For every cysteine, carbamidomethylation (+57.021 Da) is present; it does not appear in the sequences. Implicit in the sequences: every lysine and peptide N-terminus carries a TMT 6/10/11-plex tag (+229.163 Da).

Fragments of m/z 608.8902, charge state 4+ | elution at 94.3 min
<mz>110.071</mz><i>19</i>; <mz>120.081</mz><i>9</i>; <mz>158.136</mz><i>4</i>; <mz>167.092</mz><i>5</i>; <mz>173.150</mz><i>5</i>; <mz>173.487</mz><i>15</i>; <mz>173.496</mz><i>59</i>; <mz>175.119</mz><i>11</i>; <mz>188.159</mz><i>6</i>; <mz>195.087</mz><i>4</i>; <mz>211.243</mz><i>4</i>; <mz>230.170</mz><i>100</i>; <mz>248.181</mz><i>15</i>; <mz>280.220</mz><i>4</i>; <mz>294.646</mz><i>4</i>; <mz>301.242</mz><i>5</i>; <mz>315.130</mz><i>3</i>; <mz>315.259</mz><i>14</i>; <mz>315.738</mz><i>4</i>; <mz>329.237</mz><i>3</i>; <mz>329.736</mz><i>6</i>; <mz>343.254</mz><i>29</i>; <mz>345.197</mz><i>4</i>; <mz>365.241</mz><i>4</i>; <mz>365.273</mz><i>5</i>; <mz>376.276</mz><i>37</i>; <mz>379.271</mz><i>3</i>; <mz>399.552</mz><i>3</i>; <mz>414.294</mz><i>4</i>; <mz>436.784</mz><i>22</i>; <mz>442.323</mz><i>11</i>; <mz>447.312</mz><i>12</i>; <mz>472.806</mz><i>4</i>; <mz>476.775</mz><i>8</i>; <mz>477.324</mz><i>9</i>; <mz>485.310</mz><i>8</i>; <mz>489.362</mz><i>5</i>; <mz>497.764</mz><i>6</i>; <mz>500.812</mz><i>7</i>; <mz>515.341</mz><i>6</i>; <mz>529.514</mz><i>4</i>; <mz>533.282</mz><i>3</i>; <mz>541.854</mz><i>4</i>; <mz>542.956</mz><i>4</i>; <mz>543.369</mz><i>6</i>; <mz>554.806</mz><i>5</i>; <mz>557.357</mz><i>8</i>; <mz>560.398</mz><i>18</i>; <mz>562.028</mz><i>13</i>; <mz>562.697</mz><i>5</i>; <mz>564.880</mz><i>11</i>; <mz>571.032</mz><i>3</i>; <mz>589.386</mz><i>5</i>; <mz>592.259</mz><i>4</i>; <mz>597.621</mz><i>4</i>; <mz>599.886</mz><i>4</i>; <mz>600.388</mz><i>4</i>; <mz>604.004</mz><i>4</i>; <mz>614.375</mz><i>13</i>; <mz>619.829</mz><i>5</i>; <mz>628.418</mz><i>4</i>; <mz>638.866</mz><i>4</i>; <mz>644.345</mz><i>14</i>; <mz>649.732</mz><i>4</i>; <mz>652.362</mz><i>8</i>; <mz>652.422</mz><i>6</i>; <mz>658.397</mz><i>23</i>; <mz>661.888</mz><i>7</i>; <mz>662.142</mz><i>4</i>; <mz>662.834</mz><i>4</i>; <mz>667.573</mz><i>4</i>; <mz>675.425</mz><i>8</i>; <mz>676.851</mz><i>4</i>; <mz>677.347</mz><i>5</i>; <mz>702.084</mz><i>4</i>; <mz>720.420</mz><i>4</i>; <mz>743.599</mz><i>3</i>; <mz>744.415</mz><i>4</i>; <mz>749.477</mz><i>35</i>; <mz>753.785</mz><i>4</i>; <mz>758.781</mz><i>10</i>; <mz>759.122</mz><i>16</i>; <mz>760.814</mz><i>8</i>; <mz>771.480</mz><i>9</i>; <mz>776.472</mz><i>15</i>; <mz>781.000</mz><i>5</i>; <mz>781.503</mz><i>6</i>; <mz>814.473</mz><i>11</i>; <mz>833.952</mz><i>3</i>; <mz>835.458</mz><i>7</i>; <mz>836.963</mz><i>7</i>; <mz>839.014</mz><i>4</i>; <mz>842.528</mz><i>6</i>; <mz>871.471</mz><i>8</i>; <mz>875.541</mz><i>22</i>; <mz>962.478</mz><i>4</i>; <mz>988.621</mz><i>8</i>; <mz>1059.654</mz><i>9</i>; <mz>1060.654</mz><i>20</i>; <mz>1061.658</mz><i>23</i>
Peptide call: KAVDAGLNVKPYIK
ID confidence: firm
Modifications: only the fixed ones; Formula: C102[13C]16H198N22[15N]4O27; Theoretical neutral mass: 2431.5338 Da; Share of listed intensity explained: 28%; Protein match: Cytoplasmic aconitate hydratase (ACO1, A0A0B8RTY4); Residues: 455-468; Residues the ladder does not order: K1-A2, A5-G6, V9-K10
Identified fragments: 230.170 whole tag | 376.276 y1 | 749.477 y4 | 436.784 b4^2+ | 614.375 b8^2+ | 562.028 b10^3+ | 557.357 b7^2+ | 500.812 b6^2+ | 652.422 y3 | 329.736 b2^2+ | 781.503 y10^2+ 13C | 489.362 y2 | 781.000 y10^2+ | 379.271 b3^2+
Probably co-isolated: IVTDLAK, charge 2, m/z 609.40; its peaks: 442.323 b2 | 447.312 y2 | 543.369 b3 | 560.398 y3 | 658.397 b4 | 675.425 y4 | 771.480 b5 | 776.472 y5 | 875.541 y6

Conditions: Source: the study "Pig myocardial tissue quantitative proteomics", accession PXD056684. Species sampled: Sus scrofa domesticus. Myocardial proteins were digested with trypsin on 30K filters and labelled with TMT10plex. Peptides were separated on a 50 cm C18 nano-column with a 300 min gradient and analysed on an Orbitrap Fusion by DDA with HCD fragmentation. Sample details: strain: Large White; material: myocardial tissue. Proteolysis: trypsin. Instrument: Orbitrap Fusion, HCD.